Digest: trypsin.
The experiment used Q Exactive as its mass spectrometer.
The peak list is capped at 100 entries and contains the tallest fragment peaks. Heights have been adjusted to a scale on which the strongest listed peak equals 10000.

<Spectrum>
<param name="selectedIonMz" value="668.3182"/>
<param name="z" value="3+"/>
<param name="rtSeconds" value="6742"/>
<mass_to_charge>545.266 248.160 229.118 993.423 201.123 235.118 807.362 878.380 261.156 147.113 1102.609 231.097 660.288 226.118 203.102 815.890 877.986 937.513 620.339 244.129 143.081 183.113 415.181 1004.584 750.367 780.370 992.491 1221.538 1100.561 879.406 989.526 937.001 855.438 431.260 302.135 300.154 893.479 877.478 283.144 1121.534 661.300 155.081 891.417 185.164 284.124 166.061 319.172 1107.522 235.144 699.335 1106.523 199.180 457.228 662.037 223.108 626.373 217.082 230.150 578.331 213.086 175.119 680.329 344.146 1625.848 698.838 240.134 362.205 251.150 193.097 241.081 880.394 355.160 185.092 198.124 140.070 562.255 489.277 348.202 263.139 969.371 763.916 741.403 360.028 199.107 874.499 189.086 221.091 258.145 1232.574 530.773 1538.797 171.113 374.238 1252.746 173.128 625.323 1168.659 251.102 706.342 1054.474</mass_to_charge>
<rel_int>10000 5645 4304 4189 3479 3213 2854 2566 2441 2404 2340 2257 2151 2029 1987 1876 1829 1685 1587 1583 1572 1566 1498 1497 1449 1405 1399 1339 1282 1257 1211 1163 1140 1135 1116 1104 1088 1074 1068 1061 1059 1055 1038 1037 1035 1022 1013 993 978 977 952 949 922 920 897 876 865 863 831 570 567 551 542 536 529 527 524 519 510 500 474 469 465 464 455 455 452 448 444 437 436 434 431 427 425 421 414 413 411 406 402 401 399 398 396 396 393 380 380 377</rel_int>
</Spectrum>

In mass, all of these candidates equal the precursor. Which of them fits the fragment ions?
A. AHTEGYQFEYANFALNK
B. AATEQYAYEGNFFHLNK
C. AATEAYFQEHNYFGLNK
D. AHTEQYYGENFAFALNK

Answer: C (AATEAYFQEHNYFGLNK). b and y ion matches: 3 for A, 7 for B, 15 for C and 3 for D.

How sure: 0.90
Annotated peaks:
143.081: b_2
147.113: y_1
226.118: b_3-H2O
244.129: b_3
261.156: y_2
284.124: internal ATE-H2O
302.135: internal ATE
355.160: b_4-H2O
374.238: y_3
431.260: y_4
578.331: y_5
698.838: y_11^2
741.403: y_6
780.370: y_12^2
807.362: y_13-NH3^2
815.890: y_13^2
855.438: y_7
880.394: y_14^2
992.491: y_8
993.423: b_9-H2O
1121.534: y_9
1232.574: y_10-NH3